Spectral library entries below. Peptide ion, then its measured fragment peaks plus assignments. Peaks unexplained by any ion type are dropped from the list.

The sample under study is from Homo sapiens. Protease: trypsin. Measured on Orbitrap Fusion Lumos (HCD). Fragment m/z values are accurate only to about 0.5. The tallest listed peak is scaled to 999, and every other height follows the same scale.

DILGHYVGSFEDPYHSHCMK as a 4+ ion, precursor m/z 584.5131
201.3	999	a2+
229.2	133	b2+
278.2	51	y2+
501.7	247	y8++
605.3	102	y5+
606.3	41	y5+ 13C
646.6	195	y16+++ or b17-H2O+++
665.6	134	y17+++
697.1	87	y11++ or y18-H2O+++
703.3	332	y18+++
742.3	113	y6+
743.3	55	y6+ 13C
769.5	165	y13++
798.4	38	b7+
819.0	121	y14++
900.6	142	y15++ or b16-H2O++
905.3	49	y7+
906.4	36	y7+ 13C
1002.4	181	y8+
1003.4	107	y8+ 13C
Confidence: very strong, 99%